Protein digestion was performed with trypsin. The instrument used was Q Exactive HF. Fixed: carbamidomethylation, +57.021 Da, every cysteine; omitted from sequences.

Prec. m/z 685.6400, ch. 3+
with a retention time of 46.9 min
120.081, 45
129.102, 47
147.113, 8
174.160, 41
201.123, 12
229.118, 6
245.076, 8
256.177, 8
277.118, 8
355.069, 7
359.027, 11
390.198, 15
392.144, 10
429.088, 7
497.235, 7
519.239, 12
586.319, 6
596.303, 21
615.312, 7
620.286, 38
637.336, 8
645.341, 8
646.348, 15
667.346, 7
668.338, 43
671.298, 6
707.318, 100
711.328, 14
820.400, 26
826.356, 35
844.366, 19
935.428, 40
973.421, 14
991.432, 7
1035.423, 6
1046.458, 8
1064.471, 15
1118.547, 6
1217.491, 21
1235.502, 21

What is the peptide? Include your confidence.
EAGKEVDDFEDLSTENEK, probability 99%

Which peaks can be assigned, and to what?
147.113 y1
390.198 y3
519.239 y4
620.286 y5
707.318 y6
820.400 y7
935.428 y8
1064.471 y9
844.366 b8
991.432 b9
1235.502 b11
129.102 y1-H2O
1046.458 y9-H2O
497.235 b5-H2O
596.303 b6-H2O
711.328 b7-H2O
826.356 b8-H2O
973.421 b9-H2O
1217.491 b11-H2O
201.123 int. LS
229.118 int. EV
245.076 int. ED
277.118 int. FE
392.144 int. DFE
120.081 imm. F

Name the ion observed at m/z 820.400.
m/z: 820.400 | Ion: y7 | Description: the last 7 residues (LSTENEK), charge 1+

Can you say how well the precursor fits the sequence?
We calculate m/z 685.6394, so the error is +0.9 ppm.